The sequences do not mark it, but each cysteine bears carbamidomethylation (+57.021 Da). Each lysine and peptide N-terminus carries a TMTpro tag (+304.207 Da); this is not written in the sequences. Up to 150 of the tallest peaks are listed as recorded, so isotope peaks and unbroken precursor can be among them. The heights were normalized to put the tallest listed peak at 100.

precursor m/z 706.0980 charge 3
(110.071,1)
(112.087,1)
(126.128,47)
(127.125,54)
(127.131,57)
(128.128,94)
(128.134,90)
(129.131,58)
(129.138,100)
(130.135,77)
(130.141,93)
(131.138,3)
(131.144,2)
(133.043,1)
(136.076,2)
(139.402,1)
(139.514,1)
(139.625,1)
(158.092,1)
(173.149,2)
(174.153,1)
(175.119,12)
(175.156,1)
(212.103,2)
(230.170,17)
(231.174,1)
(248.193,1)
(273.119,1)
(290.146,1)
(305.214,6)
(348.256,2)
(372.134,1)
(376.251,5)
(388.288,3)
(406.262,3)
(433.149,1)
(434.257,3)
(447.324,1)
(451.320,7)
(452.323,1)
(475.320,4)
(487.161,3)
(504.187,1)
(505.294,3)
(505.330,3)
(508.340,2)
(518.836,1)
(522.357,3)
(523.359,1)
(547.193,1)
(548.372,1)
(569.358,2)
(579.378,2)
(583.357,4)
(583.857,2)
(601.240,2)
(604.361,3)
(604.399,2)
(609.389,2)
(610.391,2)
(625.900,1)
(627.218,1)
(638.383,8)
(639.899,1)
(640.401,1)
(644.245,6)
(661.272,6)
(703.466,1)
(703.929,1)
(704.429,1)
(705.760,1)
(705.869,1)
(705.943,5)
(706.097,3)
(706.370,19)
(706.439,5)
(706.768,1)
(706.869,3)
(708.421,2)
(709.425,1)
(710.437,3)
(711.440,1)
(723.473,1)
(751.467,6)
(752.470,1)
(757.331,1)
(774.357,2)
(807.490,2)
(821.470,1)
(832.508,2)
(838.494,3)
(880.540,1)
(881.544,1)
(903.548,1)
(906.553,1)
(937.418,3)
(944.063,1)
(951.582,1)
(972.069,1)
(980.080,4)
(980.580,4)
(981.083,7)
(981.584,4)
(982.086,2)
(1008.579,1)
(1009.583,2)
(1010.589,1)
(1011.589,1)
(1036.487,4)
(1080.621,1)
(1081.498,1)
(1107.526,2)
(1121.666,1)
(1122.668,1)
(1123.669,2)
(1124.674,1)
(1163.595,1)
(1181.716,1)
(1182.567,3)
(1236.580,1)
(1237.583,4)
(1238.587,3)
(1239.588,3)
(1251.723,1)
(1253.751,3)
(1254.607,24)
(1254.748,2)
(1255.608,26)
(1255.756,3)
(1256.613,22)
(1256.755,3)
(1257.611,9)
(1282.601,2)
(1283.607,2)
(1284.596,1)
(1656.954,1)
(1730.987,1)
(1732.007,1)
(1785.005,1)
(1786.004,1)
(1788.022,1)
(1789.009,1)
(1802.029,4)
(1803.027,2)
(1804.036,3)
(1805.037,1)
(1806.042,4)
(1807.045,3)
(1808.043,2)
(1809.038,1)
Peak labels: 451.320: y1 +K, 522.357: y2 +A, 609.389: y3 +S, 710.437: y4 +T, 838.494: y5 +Q, 951.582: y6 +I, 1080.621: y7 +E, 434.257: b1 +E, 505.294: b2 +A, 604.361: b3 +V, 518.836: b4++ +K, 583.357: b5++ +E, 639.899: b6++ +I, 703.929: b7++ +Q, 505.330: y2-NH3, 821.470: y5-NH3, 406.262: a1, 706.097: precursor+++, 305.214: tag ion, 126.128: tag reporter, 127.125: tag reporter, 127.131: tag reporter, 128.128: tag reporter, 128.134: tag reporter, 129.131: tag reporter, 129.138: tag reporter, 130.135: tag reporter, 130.141: tag reporter, 131.138: tag reporter, 131.144: tag reporter, 452.323: y1 isotope, 523.359: y2 isotope, 583.857: b5++ isotope, 610.391: y3 isotope, 640.401: b6++ isotope, 704.429: b7++ isotope, 711.440: y4 isotope
Best candidate: EAVKEIQTSAK
ID confidence: high
Other contenders: nothing close
Precursor mass error: +0.0 ppm
Matched intensity: 69%
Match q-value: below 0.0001
Protein's organism: Homo sapiens
Likely also present: AVYLPNCDR, charge 2, m/z 706.37; its peaks: 175.119: y1, 290.146: y2, 475.320: b2, 638.383: b3, 661.272: y5, 751.467: b4, 774.357: y6, 937.418: y7, 1036.487: y8

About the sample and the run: The sample was prepared from Homo sapiens. For digestion, trypsin was used. Run on Orbitrap Exploris 480, fragmented with HCD.